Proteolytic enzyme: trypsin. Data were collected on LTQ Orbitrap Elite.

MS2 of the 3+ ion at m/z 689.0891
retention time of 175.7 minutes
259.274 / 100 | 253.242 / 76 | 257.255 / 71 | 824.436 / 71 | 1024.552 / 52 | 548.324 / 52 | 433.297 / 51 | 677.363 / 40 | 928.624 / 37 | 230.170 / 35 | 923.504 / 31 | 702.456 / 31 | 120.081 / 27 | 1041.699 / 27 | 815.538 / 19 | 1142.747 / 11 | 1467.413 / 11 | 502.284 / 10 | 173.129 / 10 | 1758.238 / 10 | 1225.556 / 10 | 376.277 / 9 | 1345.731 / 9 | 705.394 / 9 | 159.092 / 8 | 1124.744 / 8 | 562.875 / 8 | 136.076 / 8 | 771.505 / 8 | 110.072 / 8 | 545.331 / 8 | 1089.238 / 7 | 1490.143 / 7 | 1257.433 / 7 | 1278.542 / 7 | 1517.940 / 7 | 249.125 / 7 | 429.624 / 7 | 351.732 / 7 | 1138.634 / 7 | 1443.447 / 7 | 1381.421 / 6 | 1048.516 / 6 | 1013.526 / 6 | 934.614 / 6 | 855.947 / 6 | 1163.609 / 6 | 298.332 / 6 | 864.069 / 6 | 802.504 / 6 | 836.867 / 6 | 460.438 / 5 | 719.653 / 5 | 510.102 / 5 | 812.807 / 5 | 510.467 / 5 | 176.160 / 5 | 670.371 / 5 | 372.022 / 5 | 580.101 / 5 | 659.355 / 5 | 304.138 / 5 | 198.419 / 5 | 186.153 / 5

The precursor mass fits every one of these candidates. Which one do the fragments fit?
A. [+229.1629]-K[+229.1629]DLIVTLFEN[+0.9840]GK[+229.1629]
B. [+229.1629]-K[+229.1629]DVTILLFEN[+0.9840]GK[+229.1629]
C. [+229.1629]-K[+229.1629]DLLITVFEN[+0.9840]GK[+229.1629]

C, sequence [+229.1629]-K[+229.1629]DLLITVFEN[+0.9840]GK[+229.1629]. In terms of matched b and y ions, the counts are 10 for A, 8 for B and 14 for C.

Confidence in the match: 0.99
Labelled peaks: 376.28 -> y1, 433.30 -> y2, 548.32 -> y3, 677.36 -> y4, 824.44 -> y5, 923.50 -> y6, 1024.55 -> y7, 702.46 -> b2, 351.73 -> b2++, 815.54 -> b3, 928.62 -> b4, 1041.70 -> b5, 1142.75 -> b6, 1517.94 -> b9, 659.36 -> y4-H2O, 1124.74 -> b6-H2O, 562.88 -> b6-H2O++, 120.08 -> immonium F, 230.17 -> cleaved tag